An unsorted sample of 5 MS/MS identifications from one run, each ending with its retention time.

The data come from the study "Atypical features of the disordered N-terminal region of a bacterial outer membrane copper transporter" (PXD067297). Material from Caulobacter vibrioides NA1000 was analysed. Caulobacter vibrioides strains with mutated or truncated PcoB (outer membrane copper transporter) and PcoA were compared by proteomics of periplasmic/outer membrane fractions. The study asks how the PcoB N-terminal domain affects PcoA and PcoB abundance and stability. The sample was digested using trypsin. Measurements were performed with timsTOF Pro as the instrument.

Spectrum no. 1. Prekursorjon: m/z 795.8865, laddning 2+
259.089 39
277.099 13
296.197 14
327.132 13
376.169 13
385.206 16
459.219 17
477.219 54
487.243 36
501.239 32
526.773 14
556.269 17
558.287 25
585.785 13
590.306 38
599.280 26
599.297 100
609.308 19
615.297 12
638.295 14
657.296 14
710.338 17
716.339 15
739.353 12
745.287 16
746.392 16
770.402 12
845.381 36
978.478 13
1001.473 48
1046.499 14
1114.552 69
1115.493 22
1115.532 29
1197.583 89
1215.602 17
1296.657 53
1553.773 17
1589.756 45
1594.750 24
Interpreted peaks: 376.169 y3 +VEE, 477.219 y4 +T, 590.306 y5 +I, 746.392 y7 +GV, 1046.499 y10 +GNE, 716.339 b7, 845.381 b8 +E, 1001.473 b10 +GV, 501.239 b10 2+, 1114.552 b11 +I, 1215.602 b12 +T, 259.089 y2-H2O, 1197.583 b12-H2O, 599.297 b12-H2O 2+, 1296.657 b13-H2O
Interpretation: AMDKVGNEGVITVEE (99%)
Recorded at 28.3 min

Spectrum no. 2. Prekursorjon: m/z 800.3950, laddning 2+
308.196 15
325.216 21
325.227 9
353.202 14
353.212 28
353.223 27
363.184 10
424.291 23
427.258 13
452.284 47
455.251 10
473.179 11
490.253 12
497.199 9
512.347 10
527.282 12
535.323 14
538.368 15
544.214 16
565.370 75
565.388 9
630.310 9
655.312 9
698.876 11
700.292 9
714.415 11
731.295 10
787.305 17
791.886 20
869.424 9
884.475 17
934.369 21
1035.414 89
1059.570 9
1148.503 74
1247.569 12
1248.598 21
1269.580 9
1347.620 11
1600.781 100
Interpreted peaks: 473.179 y4, 544.214 y5 +A, 787.305 y7 +DQ, 934.369 y8 +F, 1035.414 y9 +T, 1148.503 y10 +I, 1247.569 y11 +V, 353.223 b4, 452.284 b5 +V, 565.370 b6 +I, 424.291 a5, 791.886 precursor-NH3 2+
Interpretation: GPVVVITFDQAHMGE (99%)
Recorded at 43.7 min

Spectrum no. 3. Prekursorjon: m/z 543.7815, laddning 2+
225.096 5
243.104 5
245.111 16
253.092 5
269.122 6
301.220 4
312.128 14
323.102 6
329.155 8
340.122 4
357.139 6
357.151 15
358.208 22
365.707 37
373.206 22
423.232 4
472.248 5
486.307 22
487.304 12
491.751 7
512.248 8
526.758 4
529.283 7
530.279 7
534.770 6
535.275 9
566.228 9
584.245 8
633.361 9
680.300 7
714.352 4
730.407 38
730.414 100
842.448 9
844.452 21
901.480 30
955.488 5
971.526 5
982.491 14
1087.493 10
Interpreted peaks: 245.111 y2 +PE, 373.206 y3 +K, 633.361 y5 +FL, 730.414 y6 +P, 365.707 y6 2+, 844.452 y7 +N, 901.480 y8 +G, 243.104 b3 +NAG, 357.151 b4 +N, 714.352 b7 +PFL, 842.448 b8 +K, 955.488 y9-NH3, 225.096 b3-H2O, 340.122 b4-NH3, 584.245 b6-NH3, 329.155 a4, 534.770 precursor-H2O 2+, 535.275 precursor-NH3 2+, 269.122 int(GNP), 358.208 int(PFL), 486.307 int(PFLK)
Interpretation: NAGNPFLKPE (99%)
Recorded at 27.2 min

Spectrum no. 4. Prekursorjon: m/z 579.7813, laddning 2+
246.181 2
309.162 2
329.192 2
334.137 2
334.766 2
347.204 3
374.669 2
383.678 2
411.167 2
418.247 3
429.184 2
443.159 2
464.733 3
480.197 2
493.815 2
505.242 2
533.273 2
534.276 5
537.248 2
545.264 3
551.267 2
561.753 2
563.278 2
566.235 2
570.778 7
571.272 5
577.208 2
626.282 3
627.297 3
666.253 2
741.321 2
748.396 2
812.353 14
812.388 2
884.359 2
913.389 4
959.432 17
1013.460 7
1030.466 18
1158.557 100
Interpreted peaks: 246.181 y2 +VK, 741.321 y6, 812.353 y7 +A, 959.432 y8 +F, 1030.466 y9 +A, 347.204 b3 +KAF, 418.247 b4 +A, 533.273 b5 +D, 913.389 b8 +YC[Carbamidomethyl]G, 329.192 b3-H2O, 570.778 precursor-H2O 2+, 571.272 precursor-NH3 2+, 1158.557 precursor, 334.137 int(FAD)
Interpretation: KAFADYC[Carbamidomethyl]GVK (99%)
Recorded at 20.3 min

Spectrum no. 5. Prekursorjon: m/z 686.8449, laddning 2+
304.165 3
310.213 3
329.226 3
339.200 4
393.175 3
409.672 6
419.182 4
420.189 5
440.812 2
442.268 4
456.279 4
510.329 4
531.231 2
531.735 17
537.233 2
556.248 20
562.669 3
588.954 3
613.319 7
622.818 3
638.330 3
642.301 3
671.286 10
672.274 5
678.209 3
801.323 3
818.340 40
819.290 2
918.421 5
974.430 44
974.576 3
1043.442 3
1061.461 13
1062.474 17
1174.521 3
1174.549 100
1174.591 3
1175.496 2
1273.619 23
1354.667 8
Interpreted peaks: 304.165 y2 +RE, 419.182 y3 +D, 556.248 y4 +H, 671.286 y5 +D, 818.340 y6 +F, 409.672 y6 2+, 974.430 y8 +GV, 1061.461 y9 +S, 531.231 y9 2+, 1174.549 y10 +L, 1273.619 y11 +V, 456.279 b5, 613.319 b11 2+, 801.323 y6-NH3, 1043.442 y9-H2O, 1062.474 y9 M+1
Interpretation: VVLSGVFDHDRE (99%)
Recorded at 29.8 min